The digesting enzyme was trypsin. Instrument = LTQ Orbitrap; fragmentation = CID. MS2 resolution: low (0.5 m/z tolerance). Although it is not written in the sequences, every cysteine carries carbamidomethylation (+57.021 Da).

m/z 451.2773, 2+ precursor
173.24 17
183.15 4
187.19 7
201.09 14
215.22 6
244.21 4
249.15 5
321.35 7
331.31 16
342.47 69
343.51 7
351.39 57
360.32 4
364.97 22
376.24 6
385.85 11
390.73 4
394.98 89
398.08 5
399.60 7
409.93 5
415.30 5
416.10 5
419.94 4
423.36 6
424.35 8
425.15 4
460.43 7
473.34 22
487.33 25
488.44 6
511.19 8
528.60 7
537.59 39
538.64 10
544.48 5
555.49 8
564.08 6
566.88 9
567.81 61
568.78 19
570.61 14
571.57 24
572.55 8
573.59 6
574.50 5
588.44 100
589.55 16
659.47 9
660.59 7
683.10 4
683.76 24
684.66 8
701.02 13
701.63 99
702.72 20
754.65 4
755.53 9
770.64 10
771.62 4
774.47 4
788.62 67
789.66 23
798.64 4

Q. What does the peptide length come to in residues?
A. It contains 8 residues.

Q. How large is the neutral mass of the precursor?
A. It is 900.540 Da, since (m/z − 1.00728) × 2 gives that value.

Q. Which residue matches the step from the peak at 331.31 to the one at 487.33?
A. Peak-to-peak difference 156.02; matches arginine (R), residue mass 156.10.

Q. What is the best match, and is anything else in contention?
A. ISITRPSK (0.98)

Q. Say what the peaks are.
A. 588.44 y5, 701.63 y6, 394.98 y7++, 788.62 y7, 351.39 y6++, 487.33 y4, 571.57 b5, 789.66 y7 13C, 702.72 y6 13C, 173.24 a2, 589.55 y5 13C, 331.31 y3, 201.09 b2, 770.64 y7-H2O, 755.53 b7, 572.55 b5 13C, 488.44 y4 13C, 415.30 b4, 183.15 b2-H2O

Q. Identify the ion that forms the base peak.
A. m/z 588.44, ion y5, the last 5 residues (TRPSK), charge 1+.

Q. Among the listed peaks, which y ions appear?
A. y3, y4, y5, y6 and y7.

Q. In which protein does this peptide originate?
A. Complement factor B (CFB, Q03710, Sus scrofa), residues 499 to 506; number of other genes with the same peptide: 7.